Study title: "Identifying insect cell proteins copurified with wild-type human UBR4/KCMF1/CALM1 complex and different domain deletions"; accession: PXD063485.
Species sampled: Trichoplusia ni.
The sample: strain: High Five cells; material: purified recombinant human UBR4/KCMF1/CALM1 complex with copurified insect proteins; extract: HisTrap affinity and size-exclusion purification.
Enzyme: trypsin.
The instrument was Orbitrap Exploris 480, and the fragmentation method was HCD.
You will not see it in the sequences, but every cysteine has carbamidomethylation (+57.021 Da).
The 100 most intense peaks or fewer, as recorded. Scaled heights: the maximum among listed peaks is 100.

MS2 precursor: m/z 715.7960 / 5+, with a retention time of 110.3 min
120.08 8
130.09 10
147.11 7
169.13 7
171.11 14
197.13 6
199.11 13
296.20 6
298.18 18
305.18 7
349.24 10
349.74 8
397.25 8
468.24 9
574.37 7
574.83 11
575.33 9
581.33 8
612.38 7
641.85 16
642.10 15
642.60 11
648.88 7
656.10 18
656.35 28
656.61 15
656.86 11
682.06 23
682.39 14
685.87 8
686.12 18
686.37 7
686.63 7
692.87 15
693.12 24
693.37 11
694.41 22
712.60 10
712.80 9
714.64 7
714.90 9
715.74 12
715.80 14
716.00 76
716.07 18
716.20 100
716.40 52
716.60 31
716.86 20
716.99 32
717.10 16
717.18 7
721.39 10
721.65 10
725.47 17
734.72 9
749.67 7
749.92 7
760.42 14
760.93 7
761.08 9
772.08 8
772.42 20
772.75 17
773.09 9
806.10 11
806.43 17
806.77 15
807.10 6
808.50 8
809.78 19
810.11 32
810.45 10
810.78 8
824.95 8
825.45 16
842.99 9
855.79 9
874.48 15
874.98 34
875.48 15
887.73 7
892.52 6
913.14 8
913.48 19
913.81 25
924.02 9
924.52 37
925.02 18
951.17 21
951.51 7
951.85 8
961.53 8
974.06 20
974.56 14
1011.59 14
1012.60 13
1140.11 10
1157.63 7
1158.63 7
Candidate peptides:
- RKVEVIISSFHGASQFREELIHGFILIYSAK (prob. 99%)
Modified residues: none | Chemical formula: C166H260N44O44 | Monoisotopic mass: 3573.9460 Da | Precursor neutral mass: 3573.944 Da | Residues whose order the peaks leave open: R1-V5, S8-F10, G12-L20, F24-I25, S29-A30
Peak identities: 120.08 -> immonium F; 130.09 -> y1-NH3; 147.11 -> y1; 305.18 -> y3; 468.24 -> y4; 574.83 -> y10++; 575.33 -> y10++ isotope; 581.33 -> y5; 612.38 -> b5; 648.88 -> b11++; 694.41 -> y6; 715.80 -> prec^5; 725.47 -> b6; 760.42 -> y20+++; 772.08 -> b20+++; 772.42 -> b20+++ isotope; 772.75 -> b20+++ 2nd isotope; 773.09 -> b20+++ 3rd isotope; 806.10 -> y21+++; 806.43 -> y21+++ isotope; 806.77 -> y21+++ 2nd isotope; 807.10 -> y21+++ 3rd isotope; 809.78 -> b21+++; 810.11 -> b21+++ isotope; 810.45 -> b21+++ 2nd isotope; 810.78 -> b21+++ 3rd isotope; 874.48 -> b23+++; 913.14 -> y24+++; 913.48 -> y24+++ isotope; 913.81 -> y24+++ 2nd isotope; 1011.59 -> y9; 1012.60 -> y9 isotope; 1140.11 -> y20++; 1157.63 -> b20++